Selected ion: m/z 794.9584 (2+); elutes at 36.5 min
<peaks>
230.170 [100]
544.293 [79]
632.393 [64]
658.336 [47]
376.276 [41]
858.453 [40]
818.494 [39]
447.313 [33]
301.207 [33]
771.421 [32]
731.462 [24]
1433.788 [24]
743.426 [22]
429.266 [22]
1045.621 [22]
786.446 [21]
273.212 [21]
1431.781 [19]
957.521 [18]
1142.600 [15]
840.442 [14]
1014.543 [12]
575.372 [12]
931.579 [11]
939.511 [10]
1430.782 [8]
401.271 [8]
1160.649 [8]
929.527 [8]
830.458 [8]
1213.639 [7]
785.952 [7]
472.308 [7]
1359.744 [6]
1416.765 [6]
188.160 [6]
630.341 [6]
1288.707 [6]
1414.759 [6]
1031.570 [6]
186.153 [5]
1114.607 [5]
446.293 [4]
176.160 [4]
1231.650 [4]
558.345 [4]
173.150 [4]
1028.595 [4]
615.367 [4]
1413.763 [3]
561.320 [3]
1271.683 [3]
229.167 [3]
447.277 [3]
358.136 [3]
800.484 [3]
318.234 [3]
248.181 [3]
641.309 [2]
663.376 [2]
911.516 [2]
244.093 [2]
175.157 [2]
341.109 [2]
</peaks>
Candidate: [TMT6plex]-AQDNLSVGQAK[TMT6plex] (high)
Modifications: a TMT 6/10/11-plex tag on the N-terminus and a TMT 6/10/11-plex tag on K11 | Theoretical neutral mass: 1587.8986 Da | Precursor mass error: +2.3 ppm | Share of listed intensity explained: 86% | Source protein: Acetyl-CoA carboxylase, isoform A (Acc, A1Z784) | Residues: 2368-2378 | Organism: Drosophila melanogaster | Precursor neutral mass: 1587.902 Da | Residues the ladder does not order: none
Matched peaks: 230.17: whole tag, 244.09: int QD, 273.21: a1+, 301.21: b1+, 358.14: int QDN, 376.28: y1+, 401.27: a2+, 429.27: b2+, 447.31: y2+, 544.29: b3+, 558.35: y3-NH3+, 575.37: y3+, 615.37: y4-NH3+, 630.34: a4+, 632.39: y4+, 641.31: b4-NH3+, 658.34: b4+, 731.46: y5+, 743.43: a5+, 771.42: b5+, 785.95: precursor-H2O++, 786.45: precursor-NH3++, 800.48: y6-H2O+, 818.49: y6+, 830.46: a6+, 840.44: b6-H2O+, 858.45: b6+, 929.53: a7+, 931.58: y7+, 939.51: b7-H2O+, 957.52: b7+, 1014.54: b8+, 1028.60: y8-NH3+, 1045.62: y8+, 1114.61: a9+, 1142.60: b9+, 1160.65: y9+, 1213.64: b10+, 1271.68: y10-NH3+, 1288.71: y10+

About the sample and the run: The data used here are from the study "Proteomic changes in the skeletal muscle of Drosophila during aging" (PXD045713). This one is from Drosophila melanogaster. The sample: run type: fraction series; strain: w1118; material: thorax (skeletal muscle), male; mixed conditions: age 1 week and 8 weeks; fraction: 13. Digestion protease: trypsin. Instrument = Orbitrap Fusion; fragmentation = HCD.